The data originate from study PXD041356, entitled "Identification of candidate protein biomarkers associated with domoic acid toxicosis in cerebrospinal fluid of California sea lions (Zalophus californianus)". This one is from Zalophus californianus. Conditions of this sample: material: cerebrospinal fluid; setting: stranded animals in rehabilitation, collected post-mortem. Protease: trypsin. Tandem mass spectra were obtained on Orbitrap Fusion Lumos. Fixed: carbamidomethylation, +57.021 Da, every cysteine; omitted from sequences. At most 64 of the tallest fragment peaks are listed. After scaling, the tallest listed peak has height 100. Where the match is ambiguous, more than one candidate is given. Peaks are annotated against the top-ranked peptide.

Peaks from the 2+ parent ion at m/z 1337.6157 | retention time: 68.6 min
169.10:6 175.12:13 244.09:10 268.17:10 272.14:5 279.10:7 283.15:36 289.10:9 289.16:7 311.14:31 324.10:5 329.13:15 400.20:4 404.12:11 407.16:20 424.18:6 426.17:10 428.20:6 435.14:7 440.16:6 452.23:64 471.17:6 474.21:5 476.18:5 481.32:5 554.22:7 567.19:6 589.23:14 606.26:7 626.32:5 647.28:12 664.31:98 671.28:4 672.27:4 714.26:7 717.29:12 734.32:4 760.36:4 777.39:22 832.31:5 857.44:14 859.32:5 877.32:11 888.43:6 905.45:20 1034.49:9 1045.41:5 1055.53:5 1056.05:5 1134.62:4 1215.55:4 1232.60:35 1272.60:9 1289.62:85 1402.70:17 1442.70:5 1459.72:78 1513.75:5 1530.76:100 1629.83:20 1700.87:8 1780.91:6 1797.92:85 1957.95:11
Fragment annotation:
| m/z | ion |
|---|---|
| 175.12 | y1+ |
| 289.16 | y2+ |
| 452.23 | y3+ |
| 664.31 | y5+ |
| 777.39 | y6+ |
| 905.45 | y7+ |
| 1034.49 | y8+ |
| 1232.60 | y10+ |
| 1289.62 | y11+ |
| 1402.70 | y12+ |
| 1459.72 | y13+ |
| 1530.76 | y14+ |
| 1629.83 | y15+ |
| 1700.87 | y16+ |
| 1797.92 | y17+ |
| 1957.95 | y18+ |
| 311.14 | b2+ |
| 474.21 | b3+ |
| 589.23 | b4+ |
| 717.29 | b5+ |
| 877.32 | b6+ |
| 1045.41 | b8+ |
| 272.14 | y2-NH3+ |
| 647.28 | y5-NH3+ |
| 760.36 | y6-NH3+ |
| 888.43 | y7-NH3+ |
| 1272.60 | y11-NH3+ |
| 1442.70 | y13-NH3+ |
| 1780.91 | y17-NH3+ |
| 859.32 | b6-H2O+ |
| 283.15 | a2+ |
| 169.10 | internal PA |
| 244.09 | internal DQ |
| 268.17 | internal PAV |
| 279.10 | internal YD |
| 289.10 | internal QC |
| 329.13 | internal CPA |
| 404.12 | internal DQC |
| 407.16 | internal YDQ |
| 426.17 | internal FYD |
| 428.20 | internal CPAV |
| 554.22 | internal FYDQ |
| 567.19 | internal YDQC |
Possible sequences:
#1 YFYDQCPAVAGLGPTEQLPDYNR | 99%
Elemental formula: C120H172N30O38S | Precursor error: -0.0 ppm | Explained intensity: 89% | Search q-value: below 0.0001 | Organism: Zalophus californianus